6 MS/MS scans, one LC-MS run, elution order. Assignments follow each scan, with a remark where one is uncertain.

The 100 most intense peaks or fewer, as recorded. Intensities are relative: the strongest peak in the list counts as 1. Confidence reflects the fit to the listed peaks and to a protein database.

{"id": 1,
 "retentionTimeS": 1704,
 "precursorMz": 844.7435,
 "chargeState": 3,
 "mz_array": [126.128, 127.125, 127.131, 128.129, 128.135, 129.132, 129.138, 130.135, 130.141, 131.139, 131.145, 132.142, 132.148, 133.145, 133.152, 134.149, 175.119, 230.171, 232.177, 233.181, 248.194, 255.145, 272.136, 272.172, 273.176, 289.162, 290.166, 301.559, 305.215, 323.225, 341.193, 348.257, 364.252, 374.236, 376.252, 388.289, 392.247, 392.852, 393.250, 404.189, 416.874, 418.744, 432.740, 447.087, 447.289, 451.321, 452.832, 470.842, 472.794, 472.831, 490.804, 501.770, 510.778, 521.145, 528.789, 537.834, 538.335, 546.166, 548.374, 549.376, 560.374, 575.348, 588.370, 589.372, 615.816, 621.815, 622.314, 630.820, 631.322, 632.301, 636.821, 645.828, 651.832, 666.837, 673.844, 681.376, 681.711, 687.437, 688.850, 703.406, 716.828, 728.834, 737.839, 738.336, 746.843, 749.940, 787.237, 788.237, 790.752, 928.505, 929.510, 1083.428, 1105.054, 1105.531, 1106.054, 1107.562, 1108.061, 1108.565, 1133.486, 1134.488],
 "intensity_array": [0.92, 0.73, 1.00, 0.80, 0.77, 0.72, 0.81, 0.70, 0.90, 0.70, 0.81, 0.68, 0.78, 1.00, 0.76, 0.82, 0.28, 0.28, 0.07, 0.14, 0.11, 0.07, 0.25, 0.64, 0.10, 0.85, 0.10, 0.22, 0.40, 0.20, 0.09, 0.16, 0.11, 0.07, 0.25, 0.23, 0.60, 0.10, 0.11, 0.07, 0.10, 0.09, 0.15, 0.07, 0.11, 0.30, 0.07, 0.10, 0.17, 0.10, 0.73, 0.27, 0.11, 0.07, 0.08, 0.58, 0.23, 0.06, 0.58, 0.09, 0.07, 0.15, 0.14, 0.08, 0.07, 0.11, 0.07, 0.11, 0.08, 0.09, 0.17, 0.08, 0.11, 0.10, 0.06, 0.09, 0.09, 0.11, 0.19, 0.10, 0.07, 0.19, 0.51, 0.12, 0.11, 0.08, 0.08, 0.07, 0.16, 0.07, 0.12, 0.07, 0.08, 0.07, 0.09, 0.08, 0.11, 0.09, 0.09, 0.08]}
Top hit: (tmtpro)-AAQQTK(tmtpro)GSY(ph)M(ox)EVEDNR isolated at M+1
P(correct): 0.65
Other possibilities: (tmtpro)-AAQQTK(tmtpro)GS(ph)YM(ox)EVEDNR isolated at M+1 (confidence 0.30)
Protein match: Aquaporin-4 (Aqp4, P55088)
Annotation under the best match:
126.128	reporter ion
127.125	reporter ion
127.131	reporter ion
128.129	reporter ion
128.135	reporter ion
129.132	reporter ion
129.138	reporter ion
130.135	reporter ion
130.141	reporter ion
131.139	reporter ion
131.145	reporter ion
132.142	reporter ion
132.148	reporter ion
133.145	reporter ion
133.152	reporter ion
134.149	reporter ion
175.119	y1
272.136	y2-NH3
289.162	y2
290.166	y2 M+1
305.215	whole tag
348.257	a1
376.252	b1
404.189	y3
447.289	b2
575.348	b3
632.301	y5
703.406	b4

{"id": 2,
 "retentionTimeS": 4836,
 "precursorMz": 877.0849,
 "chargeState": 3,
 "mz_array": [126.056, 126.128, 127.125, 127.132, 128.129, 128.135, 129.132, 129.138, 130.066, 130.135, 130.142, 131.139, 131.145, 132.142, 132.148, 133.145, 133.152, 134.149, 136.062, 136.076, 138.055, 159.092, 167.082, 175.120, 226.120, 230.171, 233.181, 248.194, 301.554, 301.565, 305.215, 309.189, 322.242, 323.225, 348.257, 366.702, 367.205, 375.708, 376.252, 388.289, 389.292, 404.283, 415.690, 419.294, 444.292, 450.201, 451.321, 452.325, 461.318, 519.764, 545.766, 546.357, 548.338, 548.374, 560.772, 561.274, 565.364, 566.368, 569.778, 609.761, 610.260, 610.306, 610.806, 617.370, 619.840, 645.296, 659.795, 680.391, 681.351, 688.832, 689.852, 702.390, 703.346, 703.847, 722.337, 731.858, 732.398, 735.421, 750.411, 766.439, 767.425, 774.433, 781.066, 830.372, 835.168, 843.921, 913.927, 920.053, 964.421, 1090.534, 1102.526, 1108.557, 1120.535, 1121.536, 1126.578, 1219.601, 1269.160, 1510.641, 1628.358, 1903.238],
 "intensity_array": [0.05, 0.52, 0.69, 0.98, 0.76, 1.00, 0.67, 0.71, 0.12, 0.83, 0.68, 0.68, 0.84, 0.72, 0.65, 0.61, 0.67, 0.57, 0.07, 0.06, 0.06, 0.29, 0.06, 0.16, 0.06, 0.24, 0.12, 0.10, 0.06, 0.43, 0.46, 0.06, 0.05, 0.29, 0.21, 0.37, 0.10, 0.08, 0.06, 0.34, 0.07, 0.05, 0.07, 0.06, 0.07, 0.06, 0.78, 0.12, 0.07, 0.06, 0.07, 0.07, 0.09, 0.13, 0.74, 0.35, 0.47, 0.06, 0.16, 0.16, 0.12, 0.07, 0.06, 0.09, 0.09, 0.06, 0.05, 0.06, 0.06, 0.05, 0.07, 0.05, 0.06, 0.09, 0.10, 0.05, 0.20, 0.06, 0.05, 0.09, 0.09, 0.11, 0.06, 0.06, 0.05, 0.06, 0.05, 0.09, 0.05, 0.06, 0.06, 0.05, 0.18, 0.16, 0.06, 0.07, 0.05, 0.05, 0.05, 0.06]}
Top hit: (tmtpro)-RS(ph)SDSWDVWGSGSASNNK(tmtpro) isolated at M+1
P(correct): 0.45
Other possibilities: (tmtpro)-RSS(ph)DSWDVWGSGSASNNK(tmtpro) isolated at M+1 (confidence 0.45)
Protein match: ADP-ribosylation factor GTPase-activating protein 1 (Arfgap1, Q9EPJ9)
Annotation under the best match:
126.128	reporter ion
127.125	reporter ion
127.132	reporter ion
128.129	reporter ion
128.135	reporter ion
129.132	reporter ion
129.138	reporter ion
130.135	reporter ion
130.142	reporter ion
131.139	reporter ion
131.145	reporter ion
132.142	reporter ion
132.148	reporter ion
133.145	reporter ion
133.152	reporter ion
134.149	reporter ion
159.092	immonium W
305.215	whole tag
309.189	b3-H3PO4++
366.702	b4-H3PO4++
367.205	b4-H3PO4++ M+1
415.690	b4++
450.201	b5-H2O++
451.321	y1
452.325	y1 M+1
461.318	b1
548.338	y2-NH3
560.772	b7-H3PO4++
561.274	b7-H3PO4++ M+1
565.364	y2
566.368	y2 M+1
609.761	b7++
610.260	b7++ M+1
610.306	b2-H2O
617.370	b3-H3PO4
703.346	b9-H3PO4++
703.847	b9-H3PO4++ M+1
731.858	b10-H3PO4++
732.398	b4-H3PO4
766.439	y4
830.372	b4
1108.557	y9-NH3
1120.535	b7-H3PO4
1121.536	b7-H3PO4 M+1
1219.601	b8-H3PO4

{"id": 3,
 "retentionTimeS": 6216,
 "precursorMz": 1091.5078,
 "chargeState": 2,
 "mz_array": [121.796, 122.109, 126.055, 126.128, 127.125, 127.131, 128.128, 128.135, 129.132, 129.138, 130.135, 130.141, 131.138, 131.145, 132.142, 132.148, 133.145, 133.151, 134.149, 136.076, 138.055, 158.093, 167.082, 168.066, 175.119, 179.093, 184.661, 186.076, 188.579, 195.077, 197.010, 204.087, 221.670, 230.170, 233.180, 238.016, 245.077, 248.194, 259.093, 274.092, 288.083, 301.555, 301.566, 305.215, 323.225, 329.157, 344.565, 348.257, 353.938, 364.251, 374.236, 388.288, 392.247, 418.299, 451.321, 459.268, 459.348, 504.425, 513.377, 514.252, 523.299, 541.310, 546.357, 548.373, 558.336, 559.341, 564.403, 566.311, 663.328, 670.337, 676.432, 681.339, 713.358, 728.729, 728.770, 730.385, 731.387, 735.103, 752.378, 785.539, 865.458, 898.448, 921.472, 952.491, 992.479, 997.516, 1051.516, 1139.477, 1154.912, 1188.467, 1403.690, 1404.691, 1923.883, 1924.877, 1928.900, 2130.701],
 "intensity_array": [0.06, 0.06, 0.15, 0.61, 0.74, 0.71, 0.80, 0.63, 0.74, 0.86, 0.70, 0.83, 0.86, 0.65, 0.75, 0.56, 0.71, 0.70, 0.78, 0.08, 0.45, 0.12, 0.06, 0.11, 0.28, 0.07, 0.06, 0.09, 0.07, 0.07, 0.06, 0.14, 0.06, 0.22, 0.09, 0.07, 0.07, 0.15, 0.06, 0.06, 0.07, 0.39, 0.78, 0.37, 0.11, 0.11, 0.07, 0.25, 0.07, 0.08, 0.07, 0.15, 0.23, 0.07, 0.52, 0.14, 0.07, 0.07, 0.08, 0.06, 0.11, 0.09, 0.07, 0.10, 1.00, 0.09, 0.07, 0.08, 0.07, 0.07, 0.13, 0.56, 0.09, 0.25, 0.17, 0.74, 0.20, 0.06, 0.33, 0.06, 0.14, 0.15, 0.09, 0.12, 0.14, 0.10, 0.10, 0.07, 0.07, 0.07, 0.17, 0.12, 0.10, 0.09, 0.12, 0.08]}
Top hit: (tmtpro)-SSSDALSAS(ph)FN(deam)GDVLGNR
P(correct): 0.90
Other possibilities: none in contention
Elemental formula: C81[13C]7H142N23[15N]2O37P
Matched intensity: 70%
Backbone bonds with an ion: 11 of 17
Protein match: Rho GTPase-activating protein 32 (Arhgap32, Q811P8)
Annotation:
126.128	reporter ion
127.125	reporter ion
127.131	reporter ion
128.128	reporter ion
128.135	reporter ion
129.132	reporter ion
129.138	reporter ion
130.135	reporter ion
130.141	reporter ion
131.138	reporter ion
131.145	reporter ion
132.142	reporter ion
132.148	reporter ion
133.145	reporter ion
133.151	reporter ion
134.149	reporter ion
158.093	y1-NH3
175.119	y1
288.083	internal N(deam)GD
305.215	whole tag
329.157	y3-NH3
364.251	a1
392.247	b1
459.268	y4
541.310	y5-NH3
558.336	y5
559.341	y5 M+1
566.311	b3
663.328	b4-H2O
681.339	b4
713.358	y7-NH3
730.385	y7
731.387	y7 M+1
752.378	b5
865.458	b6
952.491	b7
992.479	y9
1403.690	y14-H3PO4
1404.691	y14-H3PO4 M+1

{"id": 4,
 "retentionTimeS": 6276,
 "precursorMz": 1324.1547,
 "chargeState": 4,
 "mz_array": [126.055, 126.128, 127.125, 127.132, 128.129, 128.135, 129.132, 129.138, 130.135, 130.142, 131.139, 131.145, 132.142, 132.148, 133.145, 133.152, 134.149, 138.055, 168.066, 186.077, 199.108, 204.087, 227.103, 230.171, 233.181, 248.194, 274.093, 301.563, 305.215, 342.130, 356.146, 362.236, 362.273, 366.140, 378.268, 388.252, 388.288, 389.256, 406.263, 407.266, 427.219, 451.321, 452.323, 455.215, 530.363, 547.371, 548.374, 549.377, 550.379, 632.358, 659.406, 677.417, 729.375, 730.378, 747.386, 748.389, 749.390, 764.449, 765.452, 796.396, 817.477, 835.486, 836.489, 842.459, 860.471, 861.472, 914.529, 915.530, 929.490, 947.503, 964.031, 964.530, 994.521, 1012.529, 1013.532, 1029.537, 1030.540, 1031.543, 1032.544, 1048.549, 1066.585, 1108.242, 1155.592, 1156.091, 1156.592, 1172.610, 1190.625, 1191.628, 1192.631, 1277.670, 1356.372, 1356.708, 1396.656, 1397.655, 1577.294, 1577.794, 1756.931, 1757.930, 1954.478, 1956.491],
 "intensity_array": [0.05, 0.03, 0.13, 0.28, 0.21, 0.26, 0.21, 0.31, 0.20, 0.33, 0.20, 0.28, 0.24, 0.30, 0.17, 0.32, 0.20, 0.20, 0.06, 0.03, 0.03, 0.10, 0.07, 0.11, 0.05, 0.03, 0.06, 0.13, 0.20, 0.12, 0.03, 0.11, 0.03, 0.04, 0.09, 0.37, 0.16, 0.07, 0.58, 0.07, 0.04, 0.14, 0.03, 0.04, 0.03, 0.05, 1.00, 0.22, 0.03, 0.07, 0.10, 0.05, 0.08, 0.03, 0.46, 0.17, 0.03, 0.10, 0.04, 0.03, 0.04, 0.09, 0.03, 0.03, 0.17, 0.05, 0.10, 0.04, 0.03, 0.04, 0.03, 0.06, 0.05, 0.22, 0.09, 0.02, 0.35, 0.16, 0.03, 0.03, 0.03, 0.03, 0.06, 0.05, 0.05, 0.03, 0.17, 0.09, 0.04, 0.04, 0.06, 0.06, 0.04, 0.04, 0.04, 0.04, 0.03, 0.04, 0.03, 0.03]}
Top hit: [+304.2071]-TPEDISTPPEGT[+79.9663]K[+304.2071]PC[+58.0055]LQTPVTSERGS[+79.9663]PIVQEPEEASEPK[+304.2071] isolated at M+2
P(correct): 0.20
Other possibilities: [+304.2071]-TPEDIST[+79.9663]PPEGTK[+304.2071]PC[+58.0055]LQTPVTSERGS[+79.9663]PIVQEPEEASEPK[+304.2071] isolated at M+2 (confidence 0.15); [+304.2071]-TPEDISTPPEGT[+79.9663]K[+304.2071]PC[+58.0055]LQT[+79.9663]PVTSERGSPIVQEPEEASEPK[+304.2071] isolated at M+2 (confidence 0.15); [+304.2071]-TPEDIST[+79.9663]PPEGTK[+304.2071]PC[+58.0055]LQT[+79.9663]PVTSERGSPIVQEPEEASEPK[+304.2071] isolated at M+2 (confidence 0.10)
Annotation under the best match:
126.128	reporter ion
127.125	reporter ion
127.132	reporter ion
128.129	reporter ion
128.135	reporter ion
129.132	reporter ion
129.138	reporter ion
130.135	reporter ion
130.142	reporter ion
131.139	reporter ion
131.145	reporter ion
132.142	reporter ion
132.148	reporter ion
133.145	reporter ion
133.152	reporter ion
134.149	reporter ion
199.108	internal TP
227.103	internal PE
305.215	whole tag
342.130	internal PED
356.146	internal EPE
378.268	a1
406.263	b1
407.266	b1 M+1
451.321	y1
452.323	y1 M+1
455.215	internal PEDI
530.363	y2-H2O
548.374	y2
549.377	y2 M+1
550.379	y2 M+2
632.358	b3
659.406	y3-H2O
677.417	y3
729.375	b4-H2O
730.378	b4-H2O M+1
747.386	b4
748.389	b4 M+1
749.390	b4 M+2
764.449	y4
765.452	y4 M+1
817.477	y5-H2O
835.486	y5
836.489	y5 M+1
842.459	b5-H2O
860.471	b5
861.472	b5 M+1
929.490	b6-H2O
947.503	b6
964.530	y6
1030.540	b7-H2O
1031.543	b7-H2O M+1
1032.544	b7-H2O M+2
1048.549	b7
1172.610	y8-H2O
1190.625	y8
1191.628	y8 M+1
1192.631	y8 M+2
1756.931	y13
1757.930	y13 M+1

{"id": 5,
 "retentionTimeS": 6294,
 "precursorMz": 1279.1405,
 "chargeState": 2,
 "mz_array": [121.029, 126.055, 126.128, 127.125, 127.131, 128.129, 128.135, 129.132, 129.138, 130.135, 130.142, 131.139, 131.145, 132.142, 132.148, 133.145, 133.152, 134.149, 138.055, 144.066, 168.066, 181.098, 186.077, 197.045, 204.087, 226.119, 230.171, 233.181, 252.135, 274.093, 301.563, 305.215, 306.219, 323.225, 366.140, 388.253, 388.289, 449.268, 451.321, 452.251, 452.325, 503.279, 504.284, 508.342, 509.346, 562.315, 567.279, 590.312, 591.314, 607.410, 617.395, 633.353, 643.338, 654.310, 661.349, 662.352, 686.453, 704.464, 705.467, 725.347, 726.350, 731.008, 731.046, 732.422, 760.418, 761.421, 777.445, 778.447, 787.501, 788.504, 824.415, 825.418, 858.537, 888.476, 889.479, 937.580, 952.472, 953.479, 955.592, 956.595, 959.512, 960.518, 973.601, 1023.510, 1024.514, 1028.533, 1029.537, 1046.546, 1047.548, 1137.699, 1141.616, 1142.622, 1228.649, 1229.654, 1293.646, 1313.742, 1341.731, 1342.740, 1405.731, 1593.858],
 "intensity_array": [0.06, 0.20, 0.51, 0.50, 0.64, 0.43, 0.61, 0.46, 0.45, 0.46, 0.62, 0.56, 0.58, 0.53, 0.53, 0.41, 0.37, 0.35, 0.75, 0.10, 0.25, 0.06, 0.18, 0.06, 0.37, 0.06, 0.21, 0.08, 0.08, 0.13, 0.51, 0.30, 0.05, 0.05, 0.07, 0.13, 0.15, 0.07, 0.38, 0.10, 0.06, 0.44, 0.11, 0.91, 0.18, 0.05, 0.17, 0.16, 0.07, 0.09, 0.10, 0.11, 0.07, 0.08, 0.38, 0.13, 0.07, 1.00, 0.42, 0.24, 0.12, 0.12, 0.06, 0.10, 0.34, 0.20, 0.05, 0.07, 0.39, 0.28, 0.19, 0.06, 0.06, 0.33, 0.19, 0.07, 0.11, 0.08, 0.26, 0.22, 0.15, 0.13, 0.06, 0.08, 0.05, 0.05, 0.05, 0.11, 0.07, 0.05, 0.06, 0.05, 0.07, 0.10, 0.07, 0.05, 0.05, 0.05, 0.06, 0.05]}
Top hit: (tmtpro)-M(ox)DSAVQASLS(ph)LPAT(ph)PVGK(tmtpro) isolated at M+1
P(correct): 0.85
Other possibilities: (tmtpro)-M(ox)DSAVQAS(ph)LSLPAT(ph)PVGK(tmtpro) isolated at M+1 (confidence 0.15)
Elemental formula: C92[13C]14H182N22[15N]4O39P2S
Matched intensity: 77%
Backbone bonds with an ion: 11 of 17
Protein match: Nuclear distribution protein nudE-like 1 (Ndel1, Q9ERR1)
Annotation under the best match:
126.128	reporter ion
127.125	reporter ion
127.131	reporter ion
128.129	reporter ion
128.135	reporter ion
129.132	reporter ion
129.138	reporter ion
130.135	reporter ion
130.142	reporter ion
131.139	reporter ion
131.145	reporter ion
132.142	reporter ion
132.148	reporter ion
133.145	reporter ion
133.152	reporter ion
134.149	reporter ion
305.215	whole tag
306.219	whole tag M+1
451.321	y1
452.251	b1
452.325	y1 M+1
503.279	b2-CH4SO
504.284	b2-CH4SO M+1
508.342	y2
509.346	y2 M+1
567.279	b2
590.312	b3-CH4SO
591.314	b3-CH4SO M+1
607.410	y3
654.310	b3
661.349	b4-CH4SO
662.352	b4-CH4SO M+1
686.453	y4-H2O
704.464	y4
705.467	y4 M+1
725.347	b4
726.350	b4 M+1
760.418	b5-CH4SO
761.421	b5-CH4SO M+1
787.501	y5-H3PO4
788.504	y5-H3PO4 M+1
824.415	b5
825.418	b5 M+1
858.537	y6-H3PO4
888.476	b6-CH4SO
889.479	b6-CH4SO M+1
952.472	b6
953.479	b6 M+1
955.592	y7-H3PO4
956.595	y7-H3PO4 M+1
959.512	b7-CH4SO
960.518	b7-CH4SO M+1
1023.510	b7
1024.514	b7 M+1
1046.546	b8-CH4SO
1047.548	b8-CH4SO M+1
1229.654	parent-H3PO4++
1405.731	b11-H3PO4

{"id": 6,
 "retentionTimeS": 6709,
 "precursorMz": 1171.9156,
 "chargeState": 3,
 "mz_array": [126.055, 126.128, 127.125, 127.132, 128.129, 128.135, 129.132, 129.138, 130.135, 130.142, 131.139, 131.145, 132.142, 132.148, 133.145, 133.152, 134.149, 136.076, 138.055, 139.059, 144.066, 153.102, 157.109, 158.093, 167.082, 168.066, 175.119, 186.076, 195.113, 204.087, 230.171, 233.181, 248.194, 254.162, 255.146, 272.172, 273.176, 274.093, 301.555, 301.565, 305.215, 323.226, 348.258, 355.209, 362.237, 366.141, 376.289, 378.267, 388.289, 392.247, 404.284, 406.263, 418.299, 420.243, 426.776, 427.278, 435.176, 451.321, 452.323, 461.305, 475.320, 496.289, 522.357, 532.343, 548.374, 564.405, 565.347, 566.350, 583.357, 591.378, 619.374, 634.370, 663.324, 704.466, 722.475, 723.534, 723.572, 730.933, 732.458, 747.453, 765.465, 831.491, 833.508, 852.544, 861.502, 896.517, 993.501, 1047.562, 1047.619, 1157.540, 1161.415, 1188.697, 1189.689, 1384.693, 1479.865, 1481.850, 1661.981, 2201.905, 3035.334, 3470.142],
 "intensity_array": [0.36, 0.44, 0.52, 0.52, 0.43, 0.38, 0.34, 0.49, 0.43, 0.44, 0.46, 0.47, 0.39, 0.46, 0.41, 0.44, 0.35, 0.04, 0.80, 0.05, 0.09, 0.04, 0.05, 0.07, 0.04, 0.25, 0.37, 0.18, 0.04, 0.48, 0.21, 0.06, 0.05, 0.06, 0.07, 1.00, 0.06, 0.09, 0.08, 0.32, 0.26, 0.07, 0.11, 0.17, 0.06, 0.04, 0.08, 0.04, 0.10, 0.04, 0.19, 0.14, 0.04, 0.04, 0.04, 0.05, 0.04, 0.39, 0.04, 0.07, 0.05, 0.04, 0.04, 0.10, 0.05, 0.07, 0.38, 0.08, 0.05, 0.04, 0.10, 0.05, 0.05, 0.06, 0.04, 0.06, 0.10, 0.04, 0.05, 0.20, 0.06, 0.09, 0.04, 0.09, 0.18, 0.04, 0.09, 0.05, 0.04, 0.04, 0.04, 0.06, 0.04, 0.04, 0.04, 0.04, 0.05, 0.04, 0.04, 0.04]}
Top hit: (tmtpro)-VQSLEGEK(tmtpro)LS(ph)PK(tmtpro)S(ph)DIS(ph)PLT(ph)PR
P(correct): 0.95
Other possibilities: none in contention
Elemental formula: C123[13C]21H248N30[15N]6O55P4
Matched intensity: 64%
Backbone bonds with an ion: 10 of 20
Protein match: Microtubule-associated protein 1B (Map1b, P14873)
Annotation:
126.128	reporter ion
127.125	reporter ion
127.132	reporter ion
128.129	reporter ion
128.135	reporter ion
129.132	reporter ion
129.138	reporter ion
130.135	reporter ion
130.142	reporter ion
131.139	reporter ion
131.145	reporter ion
132.142	reporter ion
132.148	reporter ion
133.145	reporter ion
133.152	reporter ion
134.149	reporter ion
157.109	y1-H2O
158.093	y1-NH3
175.119	y1
254.162	y2-H2O
255.146	y2-NH3
272.172	y2
273.176	y2 M+1
305.215	whole tag
355.209	y3-H3PO4
376.289	a1
404.284	b1
435.176	y3-H2O
532.343	b2
565.347	y5-H3PO4
566.350	y5-H3PO4 M+1
591.378	a3
619.374	b3
663.324	y5
704.466	a4
732.458	b4
831.491	b10-H3PO4++
833.508	a5
861.502	b5
1047.562	b7
1479.865	b8
1661.981	b10-H3PO4

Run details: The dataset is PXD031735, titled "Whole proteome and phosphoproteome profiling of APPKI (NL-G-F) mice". Species of origin: Mus musculus. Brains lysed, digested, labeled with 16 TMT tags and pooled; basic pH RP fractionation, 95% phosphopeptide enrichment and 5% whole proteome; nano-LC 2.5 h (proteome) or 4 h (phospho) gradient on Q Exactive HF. Sample details: material: brain. For digestion, trypsin was used. Instrument = Q Exactive HF; fragmentation = HCD.